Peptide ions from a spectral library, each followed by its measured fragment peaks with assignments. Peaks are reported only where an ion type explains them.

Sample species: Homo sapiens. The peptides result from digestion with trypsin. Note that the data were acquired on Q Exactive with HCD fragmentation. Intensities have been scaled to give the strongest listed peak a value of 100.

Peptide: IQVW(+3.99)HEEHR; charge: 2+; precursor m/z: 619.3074
110.071 11 imm. H
175.119 39 y1
200.139 8 internal-QV-CO
214.154 4 a2
225.123 18 b2-NH3
228.134 4 internal-QV
242.149 81 b2
312.177 42 y2
341.218 6 b3
354.164 18 y5++
441.220 18 y3
449.201 7 y6++
498.735 21 y7++
553.758 25 y8-H2O++
554.253 48 y8-NH3++
562.764 14 y8++
570.262 26 y4
690.294 4 y5-NH3
707.320 70 y5
797.392 4 b6
879.384 11 y6-H2O
897.393 51 y6
926.432 6 b7
979.436 5 y7-NH3
996.461 100 y7
1107.495 4 y8-NH3
1124.519 8 y8
How sure: 90%

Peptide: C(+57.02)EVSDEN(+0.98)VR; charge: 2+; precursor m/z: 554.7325
102.055 9 imm. E
133.043 25 a1
175.119 21 y1
201.123 13 internal-EV-CO
229.118 8 internal-EV
262.085 61 a2
272.070 8 b2-H2O
274.187 93 y2
290.080 74 b2
361.153 5 a3
389.148 17 b3
389.213 5 y3
447.136 5 internal-SDEN(+0.98)
518.256 21 y4
545.726 5 precursor-H2O++
633.282 18 y5
720.314 94 y6
819.382 100 y7
930.414 7 y8-H2O
948.424 16 y8
How sure: 99%

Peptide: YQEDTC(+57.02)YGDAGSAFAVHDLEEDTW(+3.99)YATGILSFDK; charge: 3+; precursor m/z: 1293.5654
136.076 100 imm. Y
147.113 8 y1
258.108 8 internal-QE
262.140 12 y2
275.102 22 b2-NH3
292.129 77 b2
409.208 12 y3
421.171 21 b3
496.240 41 y4
536.198 17 b4
609.323 36 y5
619.234 8 b5-H2O
637.245 11 b5
779.428 29 y7
797.277 10 b6
880.477 29 y8
951.513 34 y9
1072.492 17 y18++
1114.576 25 y10
1304.652 10 y11
1338.627 16 y24++
1374.148 18 y25++
1405.698 18 y12
1431.660 8 y26++
1460.167 34 y27++
1520.722 10 y13
1541.701 22 y28++
1621.716 11 y29++
1649.763 11 y14
1672.239 10 y30++
1729.755 8 y31++
1778.807 9 y15
1785.773 11 y32-NH3++
1794.286 10 y32++
2006.916 7 y17
2143.985 8 y18
How sure: 90%

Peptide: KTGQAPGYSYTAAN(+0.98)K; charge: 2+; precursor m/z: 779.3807
101.071 14 imm. Q
129.102 100 y1-H2O
147.113 27 y1
262.139 19 y2
333.177 16 y3
486.266 20 b5
505.263 14 y5
770.867 16 precursor-NH3++
1072.491 83 y10
1143.526 18 y11
1328.609 16 y13
1429.650 14 y14
How sure: 99%

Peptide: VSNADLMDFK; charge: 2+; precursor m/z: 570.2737
120.081 32 imm. F
129.102 40 y1-H2O
130.086 14 y1-NH3
147.113 35 y1
158.092 17 internal-NA-CO
159.113 74 a2
186.087 22 internal-NA
187.108 51 b2
202.082 24 internal-SN
276.168 17 y2-H2O
283.140 12 b3-H2O
294.181 92 y2
301.114 19 internal-NAD
360.158 12 internal-DLM
388.145 12 internal-SNAD
409.207 50 y3
414.197 11 internal-NADL
475.186 14 internal-DLMD
540.248 50 y4
653.331 67 y5
768.357 67 y6
839.394 59 y7
936.412 13 y8-NH3
953.437 65 y8
1022.459 12 y9-H2O
1023.444 26 y9-NH3
1040.469 100 y9
How sure: 99%